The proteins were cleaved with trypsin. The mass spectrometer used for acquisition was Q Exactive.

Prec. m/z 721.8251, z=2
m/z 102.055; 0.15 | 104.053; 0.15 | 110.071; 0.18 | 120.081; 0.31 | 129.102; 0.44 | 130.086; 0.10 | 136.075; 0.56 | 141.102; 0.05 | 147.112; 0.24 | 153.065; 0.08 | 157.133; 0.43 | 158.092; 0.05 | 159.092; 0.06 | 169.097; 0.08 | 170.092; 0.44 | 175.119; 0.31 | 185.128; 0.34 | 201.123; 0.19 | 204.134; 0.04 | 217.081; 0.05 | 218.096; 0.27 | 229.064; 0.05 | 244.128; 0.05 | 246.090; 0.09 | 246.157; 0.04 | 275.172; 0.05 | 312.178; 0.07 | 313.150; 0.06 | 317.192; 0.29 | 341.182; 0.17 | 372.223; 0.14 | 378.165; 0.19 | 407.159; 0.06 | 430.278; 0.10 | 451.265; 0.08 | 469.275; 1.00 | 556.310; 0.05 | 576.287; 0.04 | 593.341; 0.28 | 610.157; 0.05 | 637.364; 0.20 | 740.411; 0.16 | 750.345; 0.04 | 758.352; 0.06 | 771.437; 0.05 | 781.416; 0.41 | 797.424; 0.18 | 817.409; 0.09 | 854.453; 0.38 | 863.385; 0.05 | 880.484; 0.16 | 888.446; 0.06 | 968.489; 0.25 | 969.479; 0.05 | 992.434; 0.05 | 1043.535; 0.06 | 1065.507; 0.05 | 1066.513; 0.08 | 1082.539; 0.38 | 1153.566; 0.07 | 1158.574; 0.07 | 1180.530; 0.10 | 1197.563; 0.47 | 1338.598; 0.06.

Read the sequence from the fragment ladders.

The precursor's neutral mass is 1441.636 Da, given m/z 721.8251 and charge 2+.

Starting from water plus a proton (19.018), the y series reads from the C-terminus:
y1 175.119: +156.101 = R
y2 246.157: +71.038 = A
y3 317.192: +71.035 = A
y4 430.278: +113.086 = L/I
y5 593.341: +163.063 = Y
y6 740.411: +147.070 = F
y7 797.424: +57.013 = G
y8 854.453: +57.029 = G
y9 968.489: +114.036 = N
y10 1082.539: +114.050 = N
y11 1197.563: +115.024 = D
The gap from the last y ion to the whole peptide (MH+) is 245.08, which corresponds to possibly M + N

Result: <245.08>DNNGGFYLAAR, incomplete where a mass is shown. L = Leu or Ile.

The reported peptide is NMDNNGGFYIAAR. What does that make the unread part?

245.08 Da is NM, whose residues add up to 245.083.
Calculated mass 1441.641 Da; observed 1441.636 Da.

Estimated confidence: 0.99
What each peak is:
m/z 104.053: immonium M
m/z 120.081: immonium F
m/z 136.075: immonium Y
m/z 157.133: int(IA-CO)
m/z 158.092: y(1)-NH3
m/z 175.119: y(1)
m/z 185.128: int(IA)
m/z 218.096: a(2)
m/z 229.064: b(2)-NH3
m/z 246.090: b(2)
m/z 246.157: y(2)
m/z 317.192: y(3)
m/z 430.278: y(4)
m/z 593.341: y(5)
m/z 740.411: y(6)
m/z 797.424: y(7)
m/z 854.453: y(8)
m/z 968.489: y(9)
m/z 1065.507: y(10)-NH3
m/z 1082.539: y(10)
m/z 1180.530: y(11)-NH3
m/z 1197.563: y(11)